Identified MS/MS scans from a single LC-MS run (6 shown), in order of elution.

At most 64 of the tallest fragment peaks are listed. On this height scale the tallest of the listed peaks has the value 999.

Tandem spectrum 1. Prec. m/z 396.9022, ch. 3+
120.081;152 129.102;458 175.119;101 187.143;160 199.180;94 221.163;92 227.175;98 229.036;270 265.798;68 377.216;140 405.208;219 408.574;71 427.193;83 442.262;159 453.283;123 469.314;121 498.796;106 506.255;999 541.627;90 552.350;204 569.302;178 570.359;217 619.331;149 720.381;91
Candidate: KQLVTITTRE - 90%
Error: -2.2 ppm | Bonds covered: 4 of 9 | Protein match: ARF GTPase-activating protein GIT1 (GIT1, Q9Y2X7) | Observed mass: 1187.685 Da | Order not fixed by the main ion series: K1-V4, T8-E10
Marked peaks:
120.081;152[b2-H2O^2+] 129.102;458[unassigned] 175.119;101[unassigned] 187.143;160[unassigned] 199.180;94[unassigned] 221.163;92[unassigned] 227.175;98[unassigned] 229.036;270[unassigned] 265.798;68[unassigned] 377.216;140[unassigned] 405.208;219[y3] 408.574;71[unassigned] 427.193;83[unassigned] 442.262;159[internal-QLVT] 453.283;123[unassigned] 469.314;121[b4] 498.796;106[unassigned] 506.255;999[y4] 541.627;90[unassigned] 552.350;204[b5-H2O] 569.302;178[unassigned] 570.359;217[b5] 619.331;149[y5] 720.381;91[y6]

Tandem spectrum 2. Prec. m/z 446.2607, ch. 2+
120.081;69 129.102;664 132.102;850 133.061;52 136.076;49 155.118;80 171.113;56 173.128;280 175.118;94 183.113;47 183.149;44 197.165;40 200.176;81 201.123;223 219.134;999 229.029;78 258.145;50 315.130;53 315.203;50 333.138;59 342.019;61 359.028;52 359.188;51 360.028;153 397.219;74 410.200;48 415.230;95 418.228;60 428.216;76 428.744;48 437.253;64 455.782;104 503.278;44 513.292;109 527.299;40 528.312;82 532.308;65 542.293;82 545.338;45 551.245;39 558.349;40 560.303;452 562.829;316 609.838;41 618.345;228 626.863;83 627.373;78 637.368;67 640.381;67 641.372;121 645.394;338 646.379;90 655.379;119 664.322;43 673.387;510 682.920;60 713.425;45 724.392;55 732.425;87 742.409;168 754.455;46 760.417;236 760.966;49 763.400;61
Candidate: KVSSTGLSL - 99%
Error: -0.5 ppm | Bonds covered: 5 of 8 | Protein match: Alpha-internexin (INA, Q16352) | Observed mass: 890.507 Da | Order not fixed by the main ion series: K1-S3, S4-T5
Marked peaks:
120.081;69[unassigned] 129.102;664[unassigned] 132.102;850[y1] 133.061;52[unassigned] 136.076;49[unassigned] 155.118;80[unassigned] 171.113;56[internal-GL] 173.128;280[unassigned] 175.118;94[unassigned] 183.113;47[unassigned] 183.149;44[unassigned] 197.165;40[unassigned] 200.176;81[a2] 201.123;223[y2-H2O] 219.134;999[y2] 229.029;78[unassigned] 258.145;50[internal-GLS] 315.130;53[unassigned] 315.203;50[b3] 333.138;59[internal-SSTG] 342.019;61[unassigned] 359.028;52[unassigned] 359.188;51[unassigned] 360.028;153[unassigned] 397.219;74[unassigned] 410.200;48[unassigned] 415.230;95[unassigned] 418.228;60[unassigned] 428.216;76[unassigned] 428.744;48[unassigned] 437.253;64[precursor-H2O^2+] 455.782;104[unassigned] 503.278;44[b5] 513.292;109[unassigned] 527.299;40[unassigned] 528.312;82[unassigned] 532.308;65[a6] 542.293;82[b6-H2O] 545.338;45[unassigned] 551.245;39[unassigned] 558.349;40[unassigned] 560.303;452[b6] 562.829;316[unassigned] 609.838;41[unassigned] 618.345;228[unassigned] 626.863;83[unassigned] 627.373;78[unassigned] 637.368;67[unassigned] 640.381;67[unassigned] 641.372;121[unassigned] 645.394;338[a7] 646.379;90[unassigned] 655.379;119[b7-H2O] 664.322;43[unassigned] 673.387;510[b7] 682.920;60[unassigned] 713.425;45[unassigned] 724.392;55[unassigned] 732.425;87[a8] 742.409;168[b8-H2O] 754.455;46[unassigned] 760.417;236[b8] 760.966;49[unassigned] 763.400;61[unassigned]

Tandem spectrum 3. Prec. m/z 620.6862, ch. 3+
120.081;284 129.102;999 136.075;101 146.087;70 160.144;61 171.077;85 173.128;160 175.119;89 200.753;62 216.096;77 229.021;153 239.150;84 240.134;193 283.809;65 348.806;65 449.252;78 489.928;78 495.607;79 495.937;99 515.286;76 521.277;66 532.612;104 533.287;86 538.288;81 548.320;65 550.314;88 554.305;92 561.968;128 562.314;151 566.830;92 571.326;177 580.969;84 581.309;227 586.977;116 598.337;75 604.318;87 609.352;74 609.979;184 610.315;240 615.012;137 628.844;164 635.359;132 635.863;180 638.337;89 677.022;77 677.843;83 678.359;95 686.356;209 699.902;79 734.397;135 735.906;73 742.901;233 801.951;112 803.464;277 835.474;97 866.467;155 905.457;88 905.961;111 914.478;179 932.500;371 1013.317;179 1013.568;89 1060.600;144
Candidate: KETILSQKETIRELTA - 90%
Error: +0.2 ppm | Bonds covered: 7 of 15 | Protein match: Neuronal pentraxin-1 (NPTX1, Q15818) | Observed mass: 1859.037 Da | Order not fixed by the main ion series: T3-L5, S6-Q7, T10-L14, T15-A16
Marked peaks:
120.081;284[unassigned] 129.102;999[unassigned] 136.075;101[unassigned] 146.087;70[unassigned] 160.144;61[unassigned] 171.077;85[unassigned] 173.128;160[unassigned] 175.119;89[unassigned] 200.753;62[unassigned] 216.096;77[unassigned] 229.021;153[unassigned] 239.150;84[unassigned] 240.134;193[b2-H2O] 283.809;65[unassigned] 348.806;65[unassigned] 449.252;78[unassigned] 489.928;78[unassigned] 495.607;79[unassigned] 495.937;99[unassigned] 515.286;76[unassigned] 521.277;66[unassigned] 532.612;104[unassigned] 533.287;86[unassigned] 538.288;81[unassigned] 548.320;65[unassigned] 550.314;88[unassigned] 554.305;92[unassigned] 561.968;128[unassigned] 562.314;151[unassigned] 566.830;92[unassigned] 571.326;177[y5-H2O] 580.969;84[unassigned] 581.309;227[unassigned] 586.977;116[unassigned] 598.337;75[unassigned] 604.318;87[unassigned] 609.352;74[unassigned] 609.979;184[unassigned] 610.315;240[unassigned] 615.012;137[precursor-NH3^3+] 628.844;164[unassigned] 635.359;132[unassigned] 635.863;180[unassigned] 638.337;89[y11^2+] 677.022;77[unassigned] 677.843;83[unassigned] 678.359;95[unassigned] 686.356;209[unassigned] 699.902;79[unassigned] 734.397;135[unassigned] 735.906;73[unassigned] 742.901;233[unassigned] 801.951;112[y14^2+] 803.464;277[y7] 835.474;97[b14^2+] 866.467;155[y15^2+] 905.457;88[unassigned] 905.961;111[unassigned] 914.478;179[y8-H2O] 932.500;371[y8] 1013.317;179[unassigned] 1013.568;89[unassigned] 1060.600;144[y9]

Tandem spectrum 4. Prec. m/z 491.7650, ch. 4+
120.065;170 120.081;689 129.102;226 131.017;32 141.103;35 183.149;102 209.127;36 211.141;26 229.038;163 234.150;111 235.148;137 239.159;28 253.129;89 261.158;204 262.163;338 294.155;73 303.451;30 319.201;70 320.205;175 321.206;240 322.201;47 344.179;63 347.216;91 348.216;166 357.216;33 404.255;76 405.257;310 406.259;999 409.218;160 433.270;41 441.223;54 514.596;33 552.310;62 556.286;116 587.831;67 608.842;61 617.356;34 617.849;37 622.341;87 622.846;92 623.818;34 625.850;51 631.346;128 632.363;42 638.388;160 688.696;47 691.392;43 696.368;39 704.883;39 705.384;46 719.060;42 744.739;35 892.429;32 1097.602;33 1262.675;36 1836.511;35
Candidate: KLKDLSRFDASFFGVHP - 90%
Error: -0.3 ppm | Bonds covered: 6 of 16 | Protein match: Fatty acid synthase (FASN, P49327) | Observed mass: 1963.031 Da | Order not fixed by the main ion series: K1-D9, G14-V15, H16-P17
Marked peaks:
120.065;170[unassigned] 120.081;689[immonium F] 129.102;226[unassigned] 131.017;32[unassigned] 141.103;35[unassigned] 183.149;102[unassigned] 209.127;36[unassigned] 211.141;26[unassigned] 229.038;163[unassigned] 234.150;111[b4-H2O^2+] 235.148;137[unassigned] 239.159;28[unassigned] 253.129;89[y2] 261.158;204[unassigned] 262.163;338[unassigned] 294.155;73[internal-GVH] 303.451;30[unassigned] 319.201;70[unassigned] 320.205;175[unassigned] 321.206;240[unassigned] 322.201;47[unassigned] 344.179;63[unassigned] 347.216;91[unassigned] 348.216;166[unassigned] 357.216;33[unassigned] 404.255;76[unassigned] 405.257;310[unassigned] 406.259;999[unassigned] 409.218;160[y4] 433.270;41[unassigned] 441.223;54[internal-FGVH] 514.596;33[unassigned] 552.310;62[b9^2+] 556.286;116[y5] 587.831;67[b10^2+] 608.842;61[unassigned] 617.356;34[unassigned] 617.849;37[unassigned] 622.341;87[b11-H2O^2+] 622.846;92[b11-H2O^2+ 13C] 623.818;34[unassigned] 625.850;51[unassigned] 631.346;128[b11^2+] 632.363;42[unassigned] 638.388;160[unassigned] 688.696;47[unassigned] 691.392;43[unassigned] 696.368;39[b12-NH3^2+] 704.883;39[b12^2+] 705.384;46[b12^2+ 13C] 719.060;42[unassigned] 744.739;35[unassigned] 892.429;32[unassigned] 1097.602;33[unassigned] 1262.675;36[unassigned] 1836.511;35[unassigned]

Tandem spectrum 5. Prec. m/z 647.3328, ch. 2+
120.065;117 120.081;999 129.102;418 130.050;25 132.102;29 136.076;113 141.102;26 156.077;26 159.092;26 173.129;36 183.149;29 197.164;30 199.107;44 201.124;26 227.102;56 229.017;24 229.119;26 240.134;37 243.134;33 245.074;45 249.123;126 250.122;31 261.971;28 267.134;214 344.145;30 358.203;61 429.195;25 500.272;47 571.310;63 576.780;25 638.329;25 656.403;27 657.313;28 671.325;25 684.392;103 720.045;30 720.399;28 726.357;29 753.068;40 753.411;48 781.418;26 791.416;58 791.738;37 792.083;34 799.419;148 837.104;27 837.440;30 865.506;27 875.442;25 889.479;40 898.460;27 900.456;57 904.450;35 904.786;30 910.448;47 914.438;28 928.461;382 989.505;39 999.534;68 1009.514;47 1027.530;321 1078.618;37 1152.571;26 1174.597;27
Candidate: KELEALDEVFT - 99%
Error: +0.8 ppm | Bonds covered: 7 of 10 | Protein match: Neudesin (NENF, Q9UMX5) | Observed mass: 1292.651 Da | Order not fixed by the main ion series: K1-E4
Marked peaks:
120.065;117[y1] 120.081;999[immonium F] 129.102;418[unassigned] 130.050;25[unassigned] 132.102;29[unassigned] 136.076;113[unassigned] 141.102;26[unassigned] 156.077;26[unassigned] 159.092;26[unassigned] 173.129;36[unassigned] 183.149;29[unassigned] 197.164;30[unassigned] 199.107;44[unassigned] 201.124;26[internal-LD-CO] 227.102;56[unassigned] 229.017;24[unassigned] 229.119;26[internal-LD] 240.134;37[b2-H2O] 243.134;33[internal-EL] 245.074;45[internal-DE] 249.123;126[y2-H2O] 250.122;31[unassigned] 261.971;28[unassigned] 267.134;214[y2] 344.145;30[internal-DEV] 358.203;61[unassigned] 429.195;25[internal-EALD] 500.272;47[b4] 571.310;63[b5] 576.780;25[unassigned] 638.329;25[precursor-H2O^2+] 656.403;27[unassigned] 657.313;28[unassigned] 671.325;25[unassigned] 684.392;103[b6] 720.045;30[unassigned] 720.399;28[unassigned] 726.357;29[unassigned] 753.068;40[unassigned] 753.411;48[unassigned] 781.418;26[unassigned] 791.416;58[unassigned] 791.738;37[unassigned] 792.083;34[unassigned] 799.419;148[b7] 837.104;27[unassigned] 837.440;30[unassigned] 865.506;27[unassigned] 875.442;25[unassigned] 889.479;40[unassigned] 898.460;27[unassigned] 900.456;57[unassigned] 904.450;35[unassigned] 904.786;30[unassigned] 910.448;47[b8-H2O] 914.438;28[unassigned] 928.461;382[b8] 989.505;39[unassigned] 999.534;68[a9] 1009.514;47[b9-H2O] 1027.530;321[b9] 1078.618;37[unassigned] 1152.571;26[unassigned] 1174.597;27[b10]

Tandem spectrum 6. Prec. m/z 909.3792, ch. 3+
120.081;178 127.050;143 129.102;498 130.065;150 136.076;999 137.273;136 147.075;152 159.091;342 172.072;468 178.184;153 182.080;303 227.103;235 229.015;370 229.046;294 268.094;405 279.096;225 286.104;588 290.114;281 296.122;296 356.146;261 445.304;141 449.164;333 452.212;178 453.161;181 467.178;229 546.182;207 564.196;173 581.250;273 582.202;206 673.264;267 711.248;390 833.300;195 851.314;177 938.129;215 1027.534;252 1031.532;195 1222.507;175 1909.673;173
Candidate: (ac)-SSSYDEASLAPEETTDSFWEVGNY - 90%
Error: -1.2 ppm | Bonds covered: 7 of 23 | Protein match: Protein kinase C and casein kinase substrate in neurons protein 1 (PACSIN1, Q9BY11) | Observed mass: 2725.116 Da | Order not fixed by the main ion series: S1-Y4, A7-W19, V21-G22
Marked peaks:
120.081;178[immonium F] 127.050;143[unassigned] 129.102;498[unassigned] 130.065;150[unassigned] 136.076;999[immonium Y] 137.273;136[unassigned] 147.075;152[unassigned] 159.091;342[immonium W] 172.072;468[internal-GN] 178.184;153[unassigned] 182.080;303[y1] 227.103;235[internal-PE] 229.015;370[unassigned] 229.046;294[unassigned] 268.094;405[unassigned] 279.096;225[y2-NH3] 286.104;588[b3-H2O] 290.114;281[unassigned] 296.122;296[y2] 356.146;261[internal-PEE] 445.304;141[unassigned] 449.164;333[b4-H2O] 452.212;178[y4] 453.161;181[internal-SSYD] 467.178;229[b4] 546.182;207[unassigned] 564.196;173[b5-H2O] 581.250;273[y5] 582.202;206[b5] 673.264;267[internal-PEETTD] 711.248;390[b6] 833.300;195[unassigned] 851.314;177[unassigned] 938.129;215[unassigned] 1027.534;252[unassigned] 1031.532;195[unassigned] 1222.507;175[unassigned] 1909.673;173[unassigned]

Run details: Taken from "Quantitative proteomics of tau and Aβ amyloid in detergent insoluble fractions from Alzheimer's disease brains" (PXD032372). The sample was sourced from Homo sapiens. Conditions of this sample: material: frontal cortex; clinical group: Alzheimer's disease. Proteins were cut into peptides with Lys-N. MS/MS on Orbitrap Eclipse, fragmentation by HCD.